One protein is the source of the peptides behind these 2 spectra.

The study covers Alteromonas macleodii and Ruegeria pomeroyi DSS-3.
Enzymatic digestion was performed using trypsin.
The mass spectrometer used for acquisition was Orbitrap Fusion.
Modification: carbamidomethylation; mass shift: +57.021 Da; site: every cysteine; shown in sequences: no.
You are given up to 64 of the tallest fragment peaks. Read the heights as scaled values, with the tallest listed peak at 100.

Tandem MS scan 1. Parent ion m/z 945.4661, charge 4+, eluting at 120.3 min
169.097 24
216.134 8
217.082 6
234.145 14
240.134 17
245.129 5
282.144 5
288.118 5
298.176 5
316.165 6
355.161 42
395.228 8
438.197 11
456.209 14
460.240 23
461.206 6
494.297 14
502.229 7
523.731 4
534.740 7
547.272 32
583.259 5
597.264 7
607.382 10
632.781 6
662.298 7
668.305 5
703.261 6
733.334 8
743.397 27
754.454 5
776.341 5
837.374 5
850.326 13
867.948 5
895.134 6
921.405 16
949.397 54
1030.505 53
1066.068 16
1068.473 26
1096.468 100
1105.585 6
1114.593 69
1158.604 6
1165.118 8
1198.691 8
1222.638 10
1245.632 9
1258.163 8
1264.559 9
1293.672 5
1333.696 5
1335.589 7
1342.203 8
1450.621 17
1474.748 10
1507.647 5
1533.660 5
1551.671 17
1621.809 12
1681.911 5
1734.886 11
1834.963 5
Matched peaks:
| m/z | ion |
|---|---|
| 234.145 | y2+ |
| 460.240 | y4+ |
| 547.272 | y5+ |
| 662.298 | y6+ |
| 733.334 | y7+ |
| 1030.505 | y10+ |
| 1158.604 | y11+ |
| 1245.632 | y12+ |
| 1474.748 | y14+ |
| 1621.809 | y15+ |
| 1734.886 | y16+ |
| 867.948 | y16++ |
| 1066.068 | y20++ |
| 1114.593 | y21++ |
| 743.397 | y21+++ |
| 1165.118 | y22++ |
| 1222.638 | y23++ |
| 1258.163 | y24++ |
| 1293.672 | y25++ |
| 1342.203 | y26++ |
| 895.134 | y26+++ |
| 703.261 | b7+ |
| 850.326 | b8+ |
| 949.397 | b9+ |
| 1096.468 | b10+ |
| 597.264 | b11++ |
| 1264.559 | b12+ |
| 632.781 | b12++ |
| 1335.589 | b13+ |
| 668.305 | b13++ |
| 1450.621 | b14+ |
| 1551.671 | b15+ |
| 776.341 | b15++ |
| 216.134 | y2-H2O+ |
| 1105.585 | y21-H2O++ |
| 1333.696 | y26-NH3++ |
| 1533.660 | b15-H2O+ |
| 921.405 | a9+ |
| 1068.473 | a10+ |
| 169.097 | internal PA |
| 217.082 | internal DT |
| 240.134 | internal PAA |
| 245.129 | internal FP |
| 282.144 | internal PPS |
| 288.118 | internal ADT |
| 298.176 | internal PSL |
| 316.165 | internal FPA |
| 355.161 | internal PAAD |
| 395.228 | internal PPSL |
| 456.209 | internal PAADT |
| 494.297 | internal PPSLV |
| 607.382 | internal PPSLVL |
Assignment: GSDGDRDFVFPAADTPPSLVLFTQSKPSLADSPESK - 99%

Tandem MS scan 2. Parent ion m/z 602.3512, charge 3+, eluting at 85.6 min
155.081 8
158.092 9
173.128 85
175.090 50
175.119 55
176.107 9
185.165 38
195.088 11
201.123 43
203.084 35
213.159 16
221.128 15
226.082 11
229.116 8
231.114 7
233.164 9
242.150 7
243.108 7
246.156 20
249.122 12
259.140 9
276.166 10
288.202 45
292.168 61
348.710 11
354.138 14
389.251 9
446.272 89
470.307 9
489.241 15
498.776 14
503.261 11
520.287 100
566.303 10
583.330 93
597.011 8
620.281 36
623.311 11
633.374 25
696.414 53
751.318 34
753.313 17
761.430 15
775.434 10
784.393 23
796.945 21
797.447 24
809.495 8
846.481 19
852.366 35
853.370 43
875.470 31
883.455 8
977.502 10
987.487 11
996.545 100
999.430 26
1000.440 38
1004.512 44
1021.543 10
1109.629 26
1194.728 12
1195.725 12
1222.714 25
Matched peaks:
| m/z | ion |
|---|---|
| 175.119 | y1+ |
| 276.166 | y2+ |
| 389.251 | y3+ |
| 446.272 | y4+ |
| 583.330 | y5+ |
| 292.168 | y5++ |
| 696.414 | y6+ |
| 348.710 | y6++ |
| 809.495 | y7+ |
| 796.945 | y14++ |
| 846.481 | y15++ |
| 213.159 | b2+ |
| 470.307 | b4+ |
| 996.545 | b9+ |
| 498.776 | b9++ |
| 1109.629 | b10+ |
| 1222.714 | b11+ |
| 158.092 | y1-NH3+ |
| 259.140 | y2-NH3+ |
| 566.303 | y5-NH3+ |
| 1021.543 | y9-NH3+ |
| 185.165 | a2+ |
| 173.128 | internal VT-CO |
| 195.088 | internal HG |
| 201.123 | internal VT |
| 229.116 | internal DI |
| 797.447 | y14++ iso1 |
Assignment: IVTRPLSNDILHGITR - 99%

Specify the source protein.
Probable branched-chain-amino-acid aminotransferase (SPO3604, Q5LMF9, Ruegeria pomeroyi).

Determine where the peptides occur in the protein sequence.
GSDGDRDFVFPAADTPPSLVLFTQSKPSLADSPESK (96-131), IVTRPLSNDILHGITR (196-211).

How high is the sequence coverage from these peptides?
Of 286 residues, they cover 52 (18%).